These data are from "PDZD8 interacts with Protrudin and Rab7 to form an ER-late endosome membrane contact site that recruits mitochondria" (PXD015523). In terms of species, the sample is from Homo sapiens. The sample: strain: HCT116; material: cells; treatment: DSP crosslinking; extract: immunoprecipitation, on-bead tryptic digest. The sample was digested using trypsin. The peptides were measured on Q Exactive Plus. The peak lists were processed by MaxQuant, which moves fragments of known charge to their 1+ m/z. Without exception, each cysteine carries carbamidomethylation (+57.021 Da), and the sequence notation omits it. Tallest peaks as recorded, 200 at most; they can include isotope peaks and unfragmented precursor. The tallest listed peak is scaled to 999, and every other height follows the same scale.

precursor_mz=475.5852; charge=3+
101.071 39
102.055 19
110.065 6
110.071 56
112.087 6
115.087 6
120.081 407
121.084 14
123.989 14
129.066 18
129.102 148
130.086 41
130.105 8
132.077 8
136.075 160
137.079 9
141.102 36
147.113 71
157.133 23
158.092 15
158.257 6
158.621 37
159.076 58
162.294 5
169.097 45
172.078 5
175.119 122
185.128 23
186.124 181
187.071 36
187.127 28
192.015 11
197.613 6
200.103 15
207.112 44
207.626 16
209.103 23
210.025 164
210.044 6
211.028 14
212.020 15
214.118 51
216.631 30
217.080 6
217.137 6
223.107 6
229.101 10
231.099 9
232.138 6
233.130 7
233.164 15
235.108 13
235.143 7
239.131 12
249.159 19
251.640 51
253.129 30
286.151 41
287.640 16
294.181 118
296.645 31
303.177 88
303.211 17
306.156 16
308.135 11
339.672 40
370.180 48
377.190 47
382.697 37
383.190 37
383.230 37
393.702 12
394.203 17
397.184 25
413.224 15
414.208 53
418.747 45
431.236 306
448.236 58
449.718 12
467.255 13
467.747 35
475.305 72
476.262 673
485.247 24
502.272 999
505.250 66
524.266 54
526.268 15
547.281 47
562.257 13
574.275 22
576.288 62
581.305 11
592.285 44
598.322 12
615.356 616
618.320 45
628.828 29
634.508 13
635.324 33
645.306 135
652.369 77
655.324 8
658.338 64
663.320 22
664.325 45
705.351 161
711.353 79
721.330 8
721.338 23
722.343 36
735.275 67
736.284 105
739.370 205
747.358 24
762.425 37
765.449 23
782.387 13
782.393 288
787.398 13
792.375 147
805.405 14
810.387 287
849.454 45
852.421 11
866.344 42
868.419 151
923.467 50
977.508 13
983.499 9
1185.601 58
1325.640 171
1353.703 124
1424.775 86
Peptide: APAHAQSFLAQQR
Reliability: 0.99
Competing matches: nothing close
PTMs: none | Molecular formula: C62H97N21O18 | Theoretical neutral mass: 1423.7320 Da | Mass error: +1.2 ppm | Cleavages seen: 12 of 12 | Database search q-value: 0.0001 | Taxon: Homo sapiens | Observed mass: 1423.734 Da
What each peak is: 101.071 imm(Q) | 110.071 imm(H) | 112.087 imm(R-NH3) | 120.081 imm(F) | 121.084 imm(F) 13C | 141.102 a2+ | 157.133 LA-CO internal | 158.092 y1-NH3+ | 169.097 b2+ | 175.119 y1+ | 185.128 LA internal | 200.103 AQ internal | 207.112 SF-CO internal | 209.103 AH internal | 235.108 SF internal | 251.640 y4++ | 286.151 y2-NH3+ | 303.177 y2+ | 306.156 PAH internal | 377.190 b4+ | 397.184 b8-NH3++ | 413.224 y3-H2O+ | 414.208 y3-NH3+ | 431.236 y3+ | 485.247 y4-NH3+ | 502.272 y4+ | 505.250 PAHAQ internal | 576.288 b6+ | 592.285 PAHAQS internal | 615.356 y5+ | 628.828 y11++ | 635.324 a7+ | 645.306 b7-H2O+ | 663.320 b7+ | 762.425 y6+ | 782.393 a8+ | 792.375 b8-H2O+ | 810.387 b8+ | 849.454 y7+ | 923.467 b9+ | 977.508 y8+ | 1185.601 y10+ | 1353.703 y12+